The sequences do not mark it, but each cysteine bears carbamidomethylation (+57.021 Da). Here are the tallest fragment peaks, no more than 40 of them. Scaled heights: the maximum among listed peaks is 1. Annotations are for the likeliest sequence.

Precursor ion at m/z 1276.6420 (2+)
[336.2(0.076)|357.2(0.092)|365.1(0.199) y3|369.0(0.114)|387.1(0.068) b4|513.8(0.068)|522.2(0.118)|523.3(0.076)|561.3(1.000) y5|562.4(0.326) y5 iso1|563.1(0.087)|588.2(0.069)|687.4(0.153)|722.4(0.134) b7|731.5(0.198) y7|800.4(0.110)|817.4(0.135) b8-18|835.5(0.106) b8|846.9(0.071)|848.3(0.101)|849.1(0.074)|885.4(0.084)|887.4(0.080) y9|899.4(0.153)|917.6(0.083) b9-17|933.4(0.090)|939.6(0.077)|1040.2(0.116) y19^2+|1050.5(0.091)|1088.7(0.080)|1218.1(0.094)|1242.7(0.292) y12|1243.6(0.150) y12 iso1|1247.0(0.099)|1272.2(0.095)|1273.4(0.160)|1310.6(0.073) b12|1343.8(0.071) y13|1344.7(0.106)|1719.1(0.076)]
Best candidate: NGSQSTFIVFQTPEEGVGIPVSMK (prob. 90%)
PTMs: none
Molecular formula: C113H178N28O37S
Intensity explained: 56%
Bond coverage: 10 of 23
Stretches of unproven order: N1-Q4, T6-F7, V9-Q11, P13-E15, G16-V17, G18-I19, P20-V21, S22-K24

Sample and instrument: The sample was prepared from Methylorubrum extorquens PA1. Recorded for this sample: strain: PA1; material: bacterial cells. Enzyme used for proteolysis: trypsin. Peptides were fragmented with HCD and the spectra were recorded on Orbitrap Fusion. Expect fragment mass errors of up to 0.5 m/z.